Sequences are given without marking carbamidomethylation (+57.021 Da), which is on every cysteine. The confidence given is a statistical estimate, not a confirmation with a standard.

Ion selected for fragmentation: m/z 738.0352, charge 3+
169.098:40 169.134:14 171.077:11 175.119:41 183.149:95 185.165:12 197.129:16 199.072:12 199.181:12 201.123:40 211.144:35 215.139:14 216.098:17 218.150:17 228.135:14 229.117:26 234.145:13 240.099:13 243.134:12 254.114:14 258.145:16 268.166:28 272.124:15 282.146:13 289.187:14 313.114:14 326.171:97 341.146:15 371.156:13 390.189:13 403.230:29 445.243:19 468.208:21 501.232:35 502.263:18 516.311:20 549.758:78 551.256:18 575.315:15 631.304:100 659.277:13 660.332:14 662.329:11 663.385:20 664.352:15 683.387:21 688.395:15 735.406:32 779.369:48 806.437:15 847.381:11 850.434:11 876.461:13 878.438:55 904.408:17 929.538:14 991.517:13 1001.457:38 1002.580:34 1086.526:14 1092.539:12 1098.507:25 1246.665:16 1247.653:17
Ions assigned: 175.119: y1 | 631.304: y5 | 904.408: y8 | 1001.457: y9 | 501.232: y9²⁺ | 1098.507: y10 | 549.758: y10²⁺ | 847.381: b8 | 199.072: b2-H2O | 268.166: PAV internal | 371.156: PGTD internal | 468.208: PPGTD internal
Possible peptides:
1) ESGTDFPIPAVPPGTDPETER	strong, 90%
Calculated monoisotopic mass: 2211.0332 Da
Precursor error: +22.9 ppm
Explained intensity: 27%
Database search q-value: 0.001
Order not fixed by the main ion series: E1-I8, P9-V11, G14-D16, P17-E20
Probably mixed in: LGEHNIDVLEGNEQFINAAK, 3+, precursor 737.71. Ions: 218.150: y2 | 289.187: y3 | 403.230: y4 | 516.311: y5 | 551.256: b5 | 663.385: y6 | 779.369: b7 | 878.438: b8 | 991.517: b9

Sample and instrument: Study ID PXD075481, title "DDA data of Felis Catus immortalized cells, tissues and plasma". Sample species: Felis catus. For digestion, trypsin was used. The spectra come from Q Exactive HF, and fragmentation was by HCD.